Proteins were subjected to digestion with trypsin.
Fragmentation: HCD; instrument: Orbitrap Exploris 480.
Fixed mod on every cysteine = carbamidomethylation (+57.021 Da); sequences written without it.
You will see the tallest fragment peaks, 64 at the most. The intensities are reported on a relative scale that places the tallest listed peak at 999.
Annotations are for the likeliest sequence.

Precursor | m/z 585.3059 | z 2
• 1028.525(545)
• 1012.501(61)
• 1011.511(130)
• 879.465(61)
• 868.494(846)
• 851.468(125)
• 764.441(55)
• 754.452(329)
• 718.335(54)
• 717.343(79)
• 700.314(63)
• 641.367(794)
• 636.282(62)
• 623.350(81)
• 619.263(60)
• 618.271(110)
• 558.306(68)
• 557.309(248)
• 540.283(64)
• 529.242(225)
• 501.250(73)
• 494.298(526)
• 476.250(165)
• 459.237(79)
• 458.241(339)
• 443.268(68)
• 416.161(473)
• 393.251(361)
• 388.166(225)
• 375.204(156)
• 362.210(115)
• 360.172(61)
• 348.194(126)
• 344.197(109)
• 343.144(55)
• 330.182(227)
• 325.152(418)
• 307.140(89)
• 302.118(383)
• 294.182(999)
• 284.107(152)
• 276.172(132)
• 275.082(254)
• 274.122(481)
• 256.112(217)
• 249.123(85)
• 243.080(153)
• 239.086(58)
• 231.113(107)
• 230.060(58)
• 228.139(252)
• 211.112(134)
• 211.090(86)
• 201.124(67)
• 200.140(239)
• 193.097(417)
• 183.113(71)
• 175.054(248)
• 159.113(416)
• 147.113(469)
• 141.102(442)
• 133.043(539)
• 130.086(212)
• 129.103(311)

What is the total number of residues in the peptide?
Residue count: 9.

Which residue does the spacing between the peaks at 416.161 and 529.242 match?
A gap of 113.081 fits leucine or isoleucine (L/I), residue mass 113.084.

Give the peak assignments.
* 147.113 = y1 +K
* 294.182 = y2 +F
* 393.251 = y3 +V
* 494.298 = y4 +T
* 641.367 = y5 +F
* 754.452 = y6 +I
* 868.494 = y7 +N
* 1028.525 = y8 +C
* 302.118 = b2 +[Acetyl]-VC
* 416.161 = b3 +N
* 529.242 = b4 +I
* 129.103 = y1-H2O
* 130.086 = y1-NH3
* 276.172 = y2-H2O
* 623.350 = y5-H2O
* 851.468 = y7-NH3
* 284.107 = b2-H2O
* 274.122 = a2
* 388.166 = a3
* 501.250 = a4
* 183.113 = int TV-H2O
* 201.124 = int TV
* 231.113 = int FT-H2O
* 249.123 = int FT
* 275.082 = int CN
* 330.182 = int FTV-H2O
* 344.197 = int IFT-H2O
* 348.194 = int FTV
* 362.210 = int IFT
* 375.204 = int NIF
* 476.250 = int NIFT
* 133.043 = immonium C(cam)

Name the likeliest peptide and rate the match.
* [Acetyl]-VCNIFTVFK, highly likely

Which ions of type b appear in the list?
b2, b3 and b4.